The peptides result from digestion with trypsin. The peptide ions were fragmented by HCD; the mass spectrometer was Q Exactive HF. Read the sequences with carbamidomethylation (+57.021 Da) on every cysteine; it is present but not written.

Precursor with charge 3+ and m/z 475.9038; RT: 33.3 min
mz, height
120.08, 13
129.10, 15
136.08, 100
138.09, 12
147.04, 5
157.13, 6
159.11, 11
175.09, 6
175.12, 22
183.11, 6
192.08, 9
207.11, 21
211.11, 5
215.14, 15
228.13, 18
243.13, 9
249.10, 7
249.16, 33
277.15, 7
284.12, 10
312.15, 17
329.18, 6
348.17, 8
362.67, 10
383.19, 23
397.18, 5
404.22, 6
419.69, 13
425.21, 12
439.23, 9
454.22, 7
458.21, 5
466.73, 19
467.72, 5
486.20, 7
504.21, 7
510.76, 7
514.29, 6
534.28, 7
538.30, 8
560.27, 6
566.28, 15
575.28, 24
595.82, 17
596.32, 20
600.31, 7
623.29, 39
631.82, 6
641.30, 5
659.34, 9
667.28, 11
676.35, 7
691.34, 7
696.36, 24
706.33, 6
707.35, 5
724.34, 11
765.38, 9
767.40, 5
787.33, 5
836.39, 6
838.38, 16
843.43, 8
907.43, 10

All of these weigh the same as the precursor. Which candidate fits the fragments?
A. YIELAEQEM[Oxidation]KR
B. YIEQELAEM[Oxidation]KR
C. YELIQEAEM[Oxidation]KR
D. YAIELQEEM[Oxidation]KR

Select A (YIELAEQEM[Oxidation]KR). For the b and y ions, the match counts are 9 for A, 5 for B, 5 for C and 4 for D.

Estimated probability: 99%
Identified fragments:
136.08	imm(Y)
249.16	a2
575.28	y9^2+
175.12	y1
566.28	y9-H2O^2+
907.43	y7
843.43	y7-CH4SO
454.22	y7^2+
277.15	b2
510.76	y8^2+
836.39	y6
631.82	y10^2+
707.35	y5